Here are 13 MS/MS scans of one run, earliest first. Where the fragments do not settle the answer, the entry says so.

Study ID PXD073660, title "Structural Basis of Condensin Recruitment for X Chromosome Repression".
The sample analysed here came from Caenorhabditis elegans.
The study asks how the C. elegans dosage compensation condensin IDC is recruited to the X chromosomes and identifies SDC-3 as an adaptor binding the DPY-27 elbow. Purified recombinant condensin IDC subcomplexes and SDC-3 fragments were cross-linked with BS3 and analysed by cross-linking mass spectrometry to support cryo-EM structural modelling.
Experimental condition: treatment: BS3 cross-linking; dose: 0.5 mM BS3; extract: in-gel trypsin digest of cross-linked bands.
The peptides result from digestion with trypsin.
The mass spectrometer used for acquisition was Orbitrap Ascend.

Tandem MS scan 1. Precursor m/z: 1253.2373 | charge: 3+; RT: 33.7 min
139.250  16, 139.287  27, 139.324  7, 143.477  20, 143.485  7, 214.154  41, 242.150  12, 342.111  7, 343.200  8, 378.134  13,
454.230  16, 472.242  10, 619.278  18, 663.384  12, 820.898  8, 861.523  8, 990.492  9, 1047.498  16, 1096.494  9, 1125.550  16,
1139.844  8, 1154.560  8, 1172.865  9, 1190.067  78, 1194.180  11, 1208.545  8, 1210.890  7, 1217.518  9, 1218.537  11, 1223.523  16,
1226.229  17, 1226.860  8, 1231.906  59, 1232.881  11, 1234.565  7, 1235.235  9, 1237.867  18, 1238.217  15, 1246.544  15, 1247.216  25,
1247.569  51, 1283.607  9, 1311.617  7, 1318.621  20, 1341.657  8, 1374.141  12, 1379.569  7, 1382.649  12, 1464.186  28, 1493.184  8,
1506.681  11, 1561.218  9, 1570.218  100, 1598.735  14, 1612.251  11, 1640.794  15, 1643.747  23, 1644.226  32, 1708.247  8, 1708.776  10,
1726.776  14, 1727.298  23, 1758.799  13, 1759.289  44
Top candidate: (+57.02)-ALTEM(+15.99)PDYQAADERPNNQPTTSTYGTANTENRK [35%]
Annotation: y9+ at 990.492, y12+ at 1341.657, y15+ at 1640.794, y15++ at 820.898, y19++ at 1047.498, y20++ at 1125.550, y21++ at 1190.067, y22++ at 1247.569, y24++ at 1318.621, y25++ at 1382.649, y26++ at 1464.186, y28++ at 1570.218, y29++ at 1643.747, y30++ at 1708.247, y31++ at 1758.799, y31+++ at 1172.865, b2+ at 242.150, b3+ at 343.200, b4+ at 472.242, b5+ at 619.278, b12+ at 1379.569, y25-NH3++ at 1374.141, y28-H2O++ at 1561.218, y31-CH4SO++ at 1726.776, b4-H2O+ at 454.230, b11-H2O+ at 1246.544, a2+ at 214.154, precursor-CH4SO+++ at 1231.906, int(TEM(+15.99)) at 378.134, y31++ isotope at 1759.289

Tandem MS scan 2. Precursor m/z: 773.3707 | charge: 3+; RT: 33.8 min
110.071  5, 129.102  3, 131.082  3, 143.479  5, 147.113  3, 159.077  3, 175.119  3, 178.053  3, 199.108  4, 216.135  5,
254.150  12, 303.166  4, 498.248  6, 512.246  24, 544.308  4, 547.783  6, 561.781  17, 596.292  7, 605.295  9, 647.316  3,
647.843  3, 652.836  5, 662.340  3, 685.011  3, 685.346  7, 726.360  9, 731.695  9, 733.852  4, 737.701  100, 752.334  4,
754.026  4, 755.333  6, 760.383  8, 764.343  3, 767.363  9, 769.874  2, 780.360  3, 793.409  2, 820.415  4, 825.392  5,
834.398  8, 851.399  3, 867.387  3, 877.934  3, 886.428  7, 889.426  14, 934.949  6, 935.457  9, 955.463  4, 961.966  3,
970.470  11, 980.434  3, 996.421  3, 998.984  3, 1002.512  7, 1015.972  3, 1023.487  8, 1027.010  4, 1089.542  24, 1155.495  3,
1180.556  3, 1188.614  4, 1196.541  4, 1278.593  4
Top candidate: no reliable match

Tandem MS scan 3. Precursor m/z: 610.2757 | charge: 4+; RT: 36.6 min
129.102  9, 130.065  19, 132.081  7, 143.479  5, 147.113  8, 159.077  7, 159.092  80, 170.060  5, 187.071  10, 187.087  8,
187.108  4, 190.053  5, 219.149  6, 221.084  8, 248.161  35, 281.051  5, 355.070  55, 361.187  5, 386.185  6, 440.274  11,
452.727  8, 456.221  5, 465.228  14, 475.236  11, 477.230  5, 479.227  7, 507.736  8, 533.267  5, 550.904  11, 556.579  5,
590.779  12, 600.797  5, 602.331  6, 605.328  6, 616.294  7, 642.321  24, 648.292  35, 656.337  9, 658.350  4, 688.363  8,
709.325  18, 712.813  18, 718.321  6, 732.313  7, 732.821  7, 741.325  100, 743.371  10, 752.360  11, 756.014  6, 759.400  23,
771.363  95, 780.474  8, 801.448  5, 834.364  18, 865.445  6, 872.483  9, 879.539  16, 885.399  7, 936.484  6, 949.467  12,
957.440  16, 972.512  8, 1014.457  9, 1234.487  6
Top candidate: N(+0.98)GIRAEEWGEDDEAIM(+15.99)KNDTK [90%]
Theoretical neutral mass: 2437.0703 Da
Precursor mass error: +1.4 ppm
Organism: Caenorhabditis elegans
Annotation: y1+ at 147.113, y2+ at 248.161, y4+ at 477.230, y5+ at 605.328, y6+ at 752.360, y7+ at 865.445, y8+ at 936.484, y9++ at 533.267, y10++ at 590.779, y11++ at 648.292, y12++ at 712.813, y13++ at 741.325, y14++ at 834.364, y14+++ at 556.579, y18+++ at 718.321, y19+++ at 756.014, b6+ at 642.321, b7+ at 771.363, b7++ at 386.185, b8+ at 957.440, b8++ at 479.227, b9+ at 1014.457, b9++ at 507.736, y1-H2O+ at 129.102, y6-CH4SO+ at 688.363, y7-CH4SO+ at 801.448, y8-CH4SO+ at 872.483, y11-CH4SO++ at 616.294, y13-CH4SO++ at 709.325, y13-H2O++ at 732.313, a7+ at 743.371, int(GE-CO) at 159.077, int(GE) at 187.071, imm. W at 159.092, y13-H2O++ isotope at 732.821

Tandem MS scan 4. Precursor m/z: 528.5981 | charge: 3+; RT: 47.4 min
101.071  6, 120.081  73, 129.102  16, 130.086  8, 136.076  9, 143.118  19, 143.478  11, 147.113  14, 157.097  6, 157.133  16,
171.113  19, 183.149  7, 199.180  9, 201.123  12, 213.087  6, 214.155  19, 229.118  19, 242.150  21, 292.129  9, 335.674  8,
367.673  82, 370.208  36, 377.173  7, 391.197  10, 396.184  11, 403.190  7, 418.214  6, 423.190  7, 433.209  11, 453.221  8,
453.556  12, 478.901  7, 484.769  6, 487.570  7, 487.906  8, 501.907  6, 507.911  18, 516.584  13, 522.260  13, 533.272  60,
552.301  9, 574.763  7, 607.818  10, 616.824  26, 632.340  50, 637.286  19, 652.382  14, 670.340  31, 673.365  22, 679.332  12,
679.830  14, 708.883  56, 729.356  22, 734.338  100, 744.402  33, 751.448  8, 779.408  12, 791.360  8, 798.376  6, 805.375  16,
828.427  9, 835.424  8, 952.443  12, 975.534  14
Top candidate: (+57.02)-AIQYVFAPDVM(+15.99)EK [75%]
Annotation: y1+ at 147.113, y3+ at 423.190, y4+ at 522.260, y5+ at 637.286, y6+ at 734.338, y6++ at 367.673, y7+ at 805.375, y7++ at 403.190, y8+ at 952.443, b2+ at 242.150, b3+ at 370.208, b4+ at 533.272, b5+ at 632.340, b6+ at 779.408, y1-H2O+ at 129.102, y1-NH3+ at 130.086, y6-CH4SO+ at 670.340, y6-CH4SO++ at 335.674, a1+ at 101.071, a2+ at 214.155, int(PD) at 213.087, int(QY) at 292.129, int(QYV) at 391.197, imm. F at 120.081, imm. Y at 136.076

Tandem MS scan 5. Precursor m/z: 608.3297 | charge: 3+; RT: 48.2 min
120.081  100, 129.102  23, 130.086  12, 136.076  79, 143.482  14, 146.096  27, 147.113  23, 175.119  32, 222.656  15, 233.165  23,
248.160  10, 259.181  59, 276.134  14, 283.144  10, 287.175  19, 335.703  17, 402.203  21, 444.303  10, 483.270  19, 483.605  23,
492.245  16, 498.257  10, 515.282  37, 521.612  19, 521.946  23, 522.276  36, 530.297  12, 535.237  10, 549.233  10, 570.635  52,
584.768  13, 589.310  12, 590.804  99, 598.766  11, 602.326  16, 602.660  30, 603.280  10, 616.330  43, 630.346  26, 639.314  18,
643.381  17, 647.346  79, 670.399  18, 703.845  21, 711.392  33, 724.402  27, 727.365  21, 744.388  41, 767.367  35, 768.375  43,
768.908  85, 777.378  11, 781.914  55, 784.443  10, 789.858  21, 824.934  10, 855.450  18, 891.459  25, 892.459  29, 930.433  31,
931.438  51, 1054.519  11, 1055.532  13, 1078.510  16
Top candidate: (+26.02)-LFDKIHC(+57.02)VNPEIRR [55%]
Annotation: y1+ at 175.119, y3+ at 444.303, y3++ at 222.656, y5+ at 670.399, y5++ at 335.703, y6+ at 784.443, y8++ at 522.276, y9++ at 590.804, y10++ at 647.346, y11++ at 711.392, y12++ at 768.908, b2+ at 287.175, b3+ at 402.203, b4+ at 530.297, b5+ at 643.381, b13++ at 824.934, a2+ at 259.181, precursor-H2O+++ at 602.326, precursor-NH3+++ at 602.660, imm. F at 120.081

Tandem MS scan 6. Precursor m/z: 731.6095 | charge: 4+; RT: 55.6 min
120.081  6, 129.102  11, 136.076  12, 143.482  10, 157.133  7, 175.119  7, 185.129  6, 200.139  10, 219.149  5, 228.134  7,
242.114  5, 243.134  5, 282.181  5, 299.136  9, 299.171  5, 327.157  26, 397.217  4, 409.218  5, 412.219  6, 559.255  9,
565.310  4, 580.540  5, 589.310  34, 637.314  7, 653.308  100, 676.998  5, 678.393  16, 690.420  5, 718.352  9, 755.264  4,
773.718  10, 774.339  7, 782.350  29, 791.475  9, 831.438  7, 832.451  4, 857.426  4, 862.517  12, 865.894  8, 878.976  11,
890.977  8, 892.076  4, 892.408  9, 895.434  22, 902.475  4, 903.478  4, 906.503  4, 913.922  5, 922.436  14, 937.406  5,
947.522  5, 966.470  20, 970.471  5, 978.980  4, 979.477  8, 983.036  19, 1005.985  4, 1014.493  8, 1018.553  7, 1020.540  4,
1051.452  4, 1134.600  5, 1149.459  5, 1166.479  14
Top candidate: (+43.01)-TNGIMTGGYNDPGNKPALIALEPM(+15.99)YAR [35%]
Annotation: y1+ at 175.119, y3+ at 409.218, y5+ at 653.308, y5++ at 327.157, y6+ at 782.350, y7+ at 895.434, y8+ at 966.470, y16++ at 878.976, b19++ at 979.477, y5-CH4SO+ at 589.310, y6-CH4SO+ at 718.352, y7-CH4SO+ at 831.438, y8-CH4SO+ at 902.475, b11-H2O+ at 1149.459, b18-H2O++ at 913.922, b19-H2O++ at 970.471, b20-H2O++ at 1005.985, int(AL-CO) at 157.133, int(AL) at 185.129, int(LE) at 243.134, int(PAL) at 282.181, int(PGNK) at 397.217, int(PGNKPA) at 565.310, imm. Y at 136.076, y8-CH4SO+ isotope at 903.478

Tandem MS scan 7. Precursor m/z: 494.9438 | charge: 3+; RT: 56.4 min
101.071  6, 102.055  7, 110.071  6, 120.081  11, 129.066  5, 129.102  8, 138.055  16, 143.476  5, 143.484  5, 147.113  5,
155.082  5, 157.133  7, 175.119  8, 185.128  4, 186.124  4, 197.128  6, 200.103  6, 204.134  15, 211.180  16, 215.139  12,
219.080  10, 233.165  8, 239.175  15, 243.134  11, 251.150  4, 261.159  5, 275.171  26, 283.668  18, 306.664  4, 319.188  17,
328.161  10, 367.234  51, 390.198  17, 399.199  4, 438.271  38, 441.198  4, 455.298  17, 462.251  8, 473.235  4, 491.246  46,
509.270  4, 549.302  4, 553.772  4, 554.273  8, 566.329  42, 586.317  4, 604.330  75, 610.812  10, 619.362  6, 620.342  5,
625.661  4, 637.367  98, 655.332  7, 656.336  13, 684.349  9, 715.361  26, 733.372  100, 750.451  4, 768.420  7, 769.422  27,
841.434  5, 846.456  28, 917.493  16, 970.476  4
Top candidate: (+26.02)-VLQAQALELTDAGK [90%]
Theoretical neutral mass: 1481.8090 Da
Precursor mass error: +0.4 ppm
Organism: Caenorhabditis elegans
Annotation: y1+ at 147.113, y2+ at 204.134, y3+ at 275.171, y4+ at 390.198, y5+ at 491.246, y6+ at 604.330, y7+ at 733.372, y8+ at 846.456, y9+ at 917.493, b2+ at 239.175, b3+ at 367.234, b4+ at 438.271, b5+ at 566.329, b6+ at 637.367, b7+ at 750.451, y1-H2O+ at 129.102, y2-H2O+ at 186.124, y5-H2O+ at 473.235, y6-H2O+ at 586.317, y7-H2O+ at 715.361, b5-NH3+ at 549.302, b6-H2O+ at 619.362, b6-NH3+ at 620.342, a2+ at 211.180, int(AG) at 129.066, int(AL-CO) at 157.133, int(AL) at 185.128, int(LT-H2O) at 197.128, int(QA) at 200.103, int(LT) at 215.139, int(LE) at 243.134, int(QAQ) at 328.161, int(QAQA) at 399.199, imm. Q at 101.071, imm. E at 102.055

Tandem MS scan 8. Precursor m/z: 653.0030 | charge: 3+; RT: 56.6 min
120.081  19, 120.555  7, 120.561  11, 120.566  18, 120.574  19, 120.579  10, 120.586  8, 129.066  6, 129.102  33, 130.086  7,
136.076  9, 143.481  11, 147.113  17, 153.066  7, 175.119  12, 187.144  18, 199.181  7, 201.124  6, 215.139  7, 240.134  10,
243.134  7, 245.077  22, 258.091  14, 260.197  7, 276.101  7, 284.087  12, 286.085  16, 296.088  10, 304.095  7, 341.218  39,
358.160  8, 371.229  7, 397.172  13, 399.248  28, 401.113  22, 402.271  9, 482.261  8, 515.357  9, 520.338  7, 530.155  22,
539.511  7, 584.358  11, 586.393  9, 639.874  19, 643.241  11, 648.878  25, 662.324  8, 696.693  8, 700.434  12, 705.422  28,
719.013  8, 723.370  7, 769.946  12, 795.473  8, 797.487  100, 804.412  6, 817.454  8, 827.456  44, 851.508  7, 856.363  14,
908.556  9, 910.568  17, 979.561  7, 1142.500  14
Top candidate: EC(+71.04)DELEEKLPNAIAALK [75%]
Annotation: y1+ at 147.113, y2+ at 260.197, y4+ at 402.271, y5+ at 515.357, y6+ at 586.393, y7+ at 700.434, y8+ at 797.487, y8++ at 399.248, y9+ at 910.568, y11++ at 584.358, y12++ at 648.878, y13++ at 705.422, y14++ at 769.946, y15++ at 827.456, b2+ at 304.095, y1-H2O+ at 129.102, y1-NH3+ at 130.086, y12-H2O++ at 639.874, b2-H2O+ at 286.085, b3-H2O+ at 401.113, b4-H2O+ at 530.155, b5-H2O+ at 643.241, b9-H2O+ at 1142.500, a2+ at 276.101, int(EL-CO) at 215.139, int(EL) at 243.134, int(DE) at 245.077, int(DEL) at 358.160, int(EKL) at 371.229

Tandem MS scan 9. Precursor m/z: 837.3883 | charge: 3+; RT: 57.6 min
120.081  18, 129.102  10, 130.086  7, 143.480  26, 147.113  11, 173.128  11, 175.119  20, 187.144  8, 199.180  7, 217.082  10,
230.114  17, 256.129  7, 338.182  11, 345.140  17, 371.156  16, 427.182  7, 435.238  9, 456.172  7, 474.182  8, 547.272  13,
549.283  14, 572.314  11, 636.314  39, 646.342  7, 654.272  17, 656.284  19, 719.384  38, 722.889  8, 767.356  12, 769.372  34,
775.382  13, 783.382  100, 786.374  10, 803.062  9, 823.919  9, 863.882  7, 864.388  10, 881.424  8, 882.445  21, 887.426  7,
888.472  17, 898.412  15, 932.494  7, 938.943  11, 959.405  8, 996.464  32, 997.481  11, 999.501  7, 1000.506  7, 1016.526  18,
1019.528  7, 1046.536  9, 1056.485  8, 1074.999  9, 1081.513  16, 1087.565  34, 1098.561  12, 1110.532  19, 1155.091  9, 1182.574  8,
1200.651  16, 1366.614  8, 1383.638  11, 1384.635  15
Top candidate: (+28.03)-TQDPDAIEGTASDANNVFSNLM(+15.99)R [90%]
Theoretical neutral mass: 2509.1391 Da
Precursor mass error: +1.6 ppm
Organism: Caenorhabditis elegans
Annotation: y1+ at 175.119, y3+ at 435.238, y4+ at 549.283, y5+ at 636.314, y6+ at 783.382, y7+ at 882.445, y9+ at 1110.532, y12+ at 1383.638, b1+ at 130.086, b6+ at 656.284, b7+ at 769.372, b8+ at 898.412, b10+ at 1056.485, y5-CH4SO+ at 572.314, y6-CH4SO+ at 719.384, y8-CH4SO+ at 932.494, y9-CH4SO+ at 1046.536, y12-NH3+ at 1366.614, int(GTA) at 230.114, int(ASDA) at 345.140, int(QDPD) at 456.172, imm. F at 120.081, y12+ isotope at 1384.635

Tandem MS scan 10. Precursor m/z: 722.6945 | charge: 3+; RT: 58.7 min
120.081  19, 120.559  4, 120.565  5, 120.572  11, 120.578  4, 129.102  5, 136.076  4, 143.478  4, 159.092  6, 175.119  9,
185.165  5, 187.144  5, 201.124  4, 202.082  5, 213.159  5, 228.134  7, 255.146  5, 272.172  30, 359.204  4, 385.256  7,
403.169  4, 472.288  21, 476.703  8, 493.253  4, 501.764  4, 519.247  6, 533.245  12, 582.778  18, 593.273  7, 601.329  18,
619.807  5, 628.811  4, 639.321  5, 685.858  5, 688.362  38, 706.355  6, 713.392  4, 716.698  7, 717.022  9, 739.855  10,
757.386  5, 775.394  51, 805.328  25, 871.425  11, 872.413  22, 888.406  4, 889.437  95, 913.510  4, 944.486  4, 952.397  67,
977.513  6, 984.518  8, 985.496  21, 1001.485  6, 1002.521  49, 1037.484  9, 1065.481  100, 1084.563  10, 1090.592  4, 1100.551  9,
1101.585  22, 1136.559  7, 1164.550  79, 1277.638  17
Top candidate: (+26.02)-RSWM(+15.99)SDFIVLNSSESLPR [25%]
Annotation: y1+ at 175.119, y2+ at 272.172, y3+ at 385.256, y4+ at 472.288, y5+ at 601.329, y6+ at 688.362, y7+ at 775.394, y8+ at 889.437, y9+ at 1002.521, y9++ at 501.764, y10+ at 1101.585, b6+ at 805.328, b6++ at 403.169, b7+ at 952.397, b7++ at 476.703, b8+ at 1065.481, b8++ at 533.245, b9+ at 1164.550, b9++ at 582.778, b10+ at 1277.638, b10++ at 639.321, b12++ at 739.855, y2-NH3+ at 255.146, y4-NH3++ at 228.134, y7-H2O+ at 757.386, y8-H2O+ at 871.425, y8-NH3+ at 872.413, y9-H2O+ at 984.518, y9-NH3+ at 985.496, y9-NH3++ at 493.253, y10-NH3+ at 1084.563, b7-CH4SO+ at 888.406, b8-CH4SO+ at 1001.485, b9-CH4SO+ at 1100.551, a8+ at 1037.484, a9+ at 1136.559, precursor-NH3+++ at 717.022, int(IV-CO) at 185.165, int(SL) at 201.124, int(NS) at 202.082, int(IV) at 213.159, imm. F at 120.081, imm. W at 159.092

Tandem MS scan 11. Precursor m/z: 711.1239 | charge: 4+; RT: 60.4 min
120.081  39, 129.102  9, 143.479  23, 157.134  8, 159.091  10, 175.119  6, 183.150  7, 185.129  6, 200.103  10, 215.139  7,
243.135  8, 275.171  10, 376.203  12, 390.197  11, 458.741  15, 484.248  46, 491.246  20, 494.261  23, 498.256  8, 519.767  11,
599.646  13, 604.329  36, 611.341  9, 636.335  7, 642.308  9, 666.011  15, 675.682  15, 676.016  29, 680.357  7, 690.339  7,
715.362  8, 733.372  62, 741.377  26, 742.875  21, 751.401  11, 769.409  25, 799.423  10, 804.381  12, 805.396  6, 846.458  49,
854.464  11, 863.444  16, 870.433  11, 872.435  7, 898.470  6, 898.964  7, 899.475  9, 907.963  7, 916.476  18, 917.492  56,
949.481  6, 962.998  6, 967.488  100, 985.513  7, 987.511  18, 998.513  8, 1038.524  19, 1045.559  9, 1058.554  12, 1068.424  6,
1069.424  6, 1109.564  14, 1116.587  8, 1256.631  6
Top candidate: LN(+0.98)GGDIAVLC(+57.02)QDKVLQAQALELTDAGK [95%]
Theoretical neutral mass: 2840.4590 Da
Precursor mass error: +2.6 ppm
Organism: Caenorhabditis elegans
Annotation: y3+ at 275.171, y4+ at 390.197, y5+ at 491.246, y6+ at 604.329, y7+ at 733.372, y8+ at 846.458, y9+ at 917.492, y10+ at 1045.559, y11+ at 1116.587, b7+ at 642.308, b8+ at 741.377, b9+ at 854.464, b14++ at 742.875, b15++ at 799.423, b16++ at 863.444, b17++ at 898.964, b18++ at 962.998, b19++ at 998.513, y1-H2O+ at 129.102, y7-H2O+ at 715.362, y9-H2O+ at 899.475, y18-H2O++ at 985.513

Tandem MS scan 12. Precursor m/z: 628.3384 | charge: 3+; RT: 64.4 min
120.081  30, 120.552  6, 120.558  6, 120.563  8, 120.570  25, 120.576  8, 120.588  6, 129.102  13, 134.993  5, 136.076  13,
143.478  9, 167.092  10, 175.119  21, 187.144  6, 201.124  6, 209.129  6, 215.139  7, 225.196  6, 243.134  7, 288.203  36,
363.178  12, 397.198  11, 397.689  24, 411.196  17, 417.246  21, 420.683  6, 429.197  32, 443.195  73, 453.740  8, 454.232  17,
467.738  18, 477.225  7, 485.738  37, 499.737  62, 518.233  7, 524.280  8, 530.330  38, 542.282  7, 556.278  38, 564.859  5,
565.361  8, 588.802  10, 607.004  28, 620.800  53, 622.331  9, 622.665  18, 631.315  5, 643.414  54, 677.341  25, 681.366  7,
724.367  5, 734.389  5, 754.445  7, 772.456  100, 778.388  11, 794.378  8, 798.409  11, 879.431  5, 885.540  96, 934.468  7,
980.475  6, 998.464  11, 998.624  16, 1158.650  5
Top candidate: H(+57.02)RM(+15.99)INC(+57.02)LLELLELR [55%]; else (+57.02)-HRM(+15.99)INC(+57.02)LLELLELR [10%]
The site of the modification is ambiguous.
Annotation for the first candidate: y1+ at 175.119, y2+ at 288.203, y3+ at 417.246, y3++ at 209.129, y4+ at 530.330, y5+ at 643.414, y6+ at 772.456, y7+ at 885.540, y8+ at 998.624, y9+ at 1158.650, b5++ at 363.178, b6++ at 443.195, b7+ at 998.464, b7++ at 499.737, b8++ at 556.278, b9++ at 620.800, b10++ at 677.341, b12++ at 798.409, y6-H2O+ at 754.445, b7-CH4SO+ at 934.468, a1+ at 167.092, precursor-CH4SO+++ at 607.004, precursor-H2O+++ at 622.331, precursor-NH3+++ at 622.665, int(LE-CO) at 215.139, int(LE) at 243.134

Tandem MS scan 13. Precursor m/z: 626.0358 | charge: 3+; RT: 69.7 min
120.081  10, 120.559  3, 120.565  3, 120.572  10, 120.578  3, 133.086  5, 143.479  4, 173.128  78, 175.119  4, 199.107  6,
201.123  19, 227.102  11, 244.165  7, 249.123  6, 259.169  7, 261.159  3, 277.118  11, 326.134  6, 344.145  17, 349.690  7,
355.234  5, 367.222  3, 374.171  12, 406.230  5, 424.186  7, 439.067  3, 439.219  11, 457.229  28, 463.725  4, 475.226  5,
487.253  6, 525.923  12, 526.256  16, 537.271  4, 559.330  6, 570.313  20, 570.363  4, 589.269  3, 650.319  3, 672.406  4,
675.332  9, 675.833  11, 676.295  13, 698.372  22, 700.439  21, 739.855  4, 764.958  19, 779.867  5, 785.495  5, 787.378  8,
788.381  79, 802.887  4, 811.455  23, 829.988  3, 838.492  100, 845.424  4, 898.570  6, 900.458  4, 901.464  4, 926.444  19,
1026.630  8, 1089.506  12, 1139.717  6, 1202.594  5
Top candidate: TVFEFLIQLLK(+57.02)DKPK [35%]; else TVFEFLIQLLKDK(+57.02)PK [20%]; else TVFEFLIQLLKD(+57.02)KPK [15%]
The site of the modification is ambiguous.
Annotation for the first candidate: y2+ at 244.165, y5+ at 672.406, y6+ at 785.495, y7+ at 898.570, y8+ at 1026.630, y9+ at 1139.717, y9++ at 570.363, y11++ at 700.439, y12++ at 764.958, y13++ at 838.492, y13+++ at 559.330, b2+ at 201.123, y3-NH3+ at 355.234, a2+ at 173.128, int(FEF) at 424.186, int(FEFL) at 537.271, imm. F at 120.081